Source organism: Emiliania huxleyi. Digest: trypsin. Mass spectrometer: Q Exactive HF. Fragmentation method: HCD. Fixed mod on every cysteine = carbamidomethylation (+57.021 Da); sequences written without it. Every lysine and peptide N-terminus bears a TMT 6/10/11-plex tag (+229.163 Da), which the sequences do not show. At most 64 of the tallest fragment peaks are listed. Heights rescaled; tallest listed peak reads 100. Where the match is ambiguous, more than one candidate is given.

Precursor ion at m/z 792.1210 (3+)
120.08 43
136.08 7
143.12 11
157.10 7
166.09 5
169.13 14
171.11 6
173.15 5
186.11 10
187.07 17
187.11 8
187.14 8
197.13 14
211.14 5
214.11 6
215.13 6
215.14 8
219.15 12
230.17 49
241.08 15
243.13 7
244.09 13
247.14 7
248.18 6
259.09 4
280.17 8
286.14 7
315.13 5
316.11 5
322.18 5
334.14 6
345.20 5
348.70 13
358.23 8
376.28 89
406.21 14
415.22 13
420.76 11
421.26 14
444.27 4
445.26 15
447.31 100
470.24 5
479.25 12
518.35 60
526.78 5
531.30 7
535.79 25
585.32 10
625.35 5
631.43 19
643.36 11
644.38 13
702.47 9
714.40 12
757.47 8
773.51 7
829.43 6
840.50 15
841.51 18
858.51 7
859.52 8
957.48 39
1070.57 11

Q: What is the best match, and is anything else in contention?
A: {"QSPTADQIVGEFVAALAAK": 0.99}

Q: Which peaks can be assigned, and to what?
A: 120.08 is Imm-F; 143.12 is int. VA-CO; 157.10 is int. VG; 171.11 is int. VA; 187.07 is int. AD; 219.15 is int. FV-CO; 230.17 is tag ion; 244.09 is int. DQ; 247.14 is int. FV; 286.14 is int. SPT; 315.13 is int. ADQ; 334.14 is int. GEF; 358.23 is b1; 376.28 is y1; 445.26 is b2; 447.31 is y2; 518.35 is y3; 625.35 is b4-H2O; 631.43 is y4; 643.36 is b4; 644.38 is y11-NH3++; 702.47 is y5; 714.40 is b5; 773.51 is y6; 829.43 is b6; 957.48 is b7; 1070.57 is b8

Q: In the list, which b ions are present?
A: b1, b2, b4, b5, b6, b7 and b8.

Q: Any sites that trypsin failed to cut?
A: No site was missed.

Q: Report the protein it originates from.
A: Cyclodeaminase/cyclohydrolase domain-containing protein (EMIHUDRAFT_120600, R1DNQ4), residues 33 to 51.

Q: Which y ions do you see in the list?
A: y1, y2, y3, y4, y5 and y6.